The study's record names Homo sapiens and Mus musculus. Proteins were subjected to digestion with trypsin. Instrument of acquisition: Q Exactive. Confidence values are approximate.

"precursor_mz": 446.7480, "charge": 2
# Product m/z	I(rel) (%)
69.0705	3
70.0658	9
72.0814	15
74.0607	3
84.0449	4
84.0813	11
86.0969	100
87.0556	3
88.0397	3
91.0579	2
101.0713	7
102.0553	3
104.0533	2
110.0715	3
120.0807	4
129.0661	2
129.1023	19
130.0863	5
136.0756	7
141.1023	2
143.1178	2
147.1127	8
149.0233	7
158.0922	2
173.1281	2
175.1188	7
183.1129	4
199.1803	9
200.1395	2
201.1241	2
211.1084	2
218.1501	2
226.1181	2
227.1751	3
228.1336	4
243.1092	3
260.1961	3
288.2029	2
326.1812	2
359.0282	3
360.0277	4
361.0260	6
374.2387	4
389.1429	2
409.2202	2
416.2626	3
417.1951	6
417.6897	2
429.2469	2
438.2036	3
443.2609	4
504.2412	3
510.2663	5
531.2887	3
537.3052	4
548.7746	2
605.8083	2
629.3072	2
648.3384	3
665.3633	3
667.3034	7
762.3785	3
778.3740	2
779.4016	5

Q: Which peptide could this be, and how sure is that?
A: INQYNLK
Assignment confidence: confident, 99%

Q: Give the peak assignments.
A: imm Q-NH3 = 84.0449; imm K-NH3 = 84.0813; imm L/I = 86.0969; imm N = 87.0556; imm Q = 101.0713; y1-H2O = 129.1023; y1-NH3 = 130.0863; imm Y = 136.0756; y1 = 147.1127; a2 = 200.1395; b2-NH3 = 211.1084; b2 = 228.1336; NQ internal = 243.1092; y2 = 260.1961; y3 = 374.2387; y4 = 537.3052; y5-NH3 = 648.3384; y5 = 665.3633; y6-NH3 = 762.3785; y6 = 779.4016